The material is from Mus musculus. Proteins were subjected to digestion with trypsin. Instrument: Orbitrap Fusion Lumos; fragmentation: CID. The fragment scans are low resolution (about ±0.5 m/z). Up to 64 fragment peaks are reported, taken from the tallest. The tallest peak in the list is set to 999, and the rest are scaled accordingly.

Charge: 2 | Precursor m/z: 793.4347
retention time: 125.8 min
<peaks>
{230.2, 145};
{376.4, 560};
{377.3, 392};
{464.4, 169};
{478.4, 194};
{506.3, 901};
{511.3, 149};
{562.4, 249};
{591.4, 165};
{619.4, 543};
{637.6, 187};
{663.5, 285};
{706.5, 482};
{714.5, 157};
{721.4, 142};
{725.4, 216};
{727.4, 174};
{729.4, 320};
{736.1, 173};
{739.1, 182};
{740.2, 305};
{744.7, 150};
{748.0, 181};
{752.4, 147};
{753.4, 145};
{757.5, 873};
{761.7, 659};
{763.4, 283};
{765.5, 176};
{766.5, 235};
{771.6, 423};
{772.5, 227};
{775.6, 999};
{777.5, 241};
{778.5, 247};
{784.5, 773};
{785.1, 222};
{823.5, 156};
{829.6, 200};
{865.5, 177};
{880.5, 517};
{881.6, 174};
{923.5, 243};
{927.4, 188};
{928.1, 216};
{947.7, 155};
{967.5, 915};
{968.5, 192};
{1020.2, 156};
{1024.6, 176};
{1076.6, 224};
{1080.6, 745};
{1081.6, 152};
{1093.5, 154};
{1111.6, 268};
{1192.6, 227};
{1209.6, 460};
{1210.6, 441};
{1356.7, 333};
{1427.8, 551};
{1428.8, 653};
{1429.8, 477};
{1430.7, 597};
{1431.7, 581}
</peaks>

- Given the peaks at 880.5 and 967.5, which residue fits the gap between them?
  The spacing comes out at 87.0. That corresponds to serine (S), residue mass 87.0.

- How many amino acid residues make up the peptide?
  It contains 10 residues.

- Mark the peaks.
  376.4: y1+ | 562.4: y3+ | 663.5: y4+ | 823.5: y5+ | 880.5: y6+ | 967.5: y7+ | 1080.6: y8+ | 1209.6: y9+ | 506.3: b2+ | 619.4: b3+ | 706.5: b4+ | 763.4: b5+ | 923.5: b6+ | 1024.6: b7+ | 1111.6: b8+ | 1093.5: b8-H2O+ | 478.4: a2+ | 591.4: a3+ | 1192.6: b9-H2O+ or y9-NH3+ | 784.5: precursor-H2O++ | 881.6: y6+ M+1 | 968.5: y7+ M+1 | 1081.6: y8+ M+1

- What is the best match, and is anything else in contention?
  {"[+229.1629]-FELSGC[+57.0215]TSVK[+229.1629]": "confident, 99%"}

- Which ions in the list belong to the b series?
  b2, b3, b4, b5, b6, b7 and b8.

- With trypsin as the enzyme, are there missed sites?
  There are none.

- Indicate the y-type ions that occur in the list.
  y1, y3, y4, y5, y6, y7, y8 and y9.

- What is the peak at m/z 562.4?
  Peak at m/z 562.4, assigned y3+: the last 3 residues (SVK), charge 1+.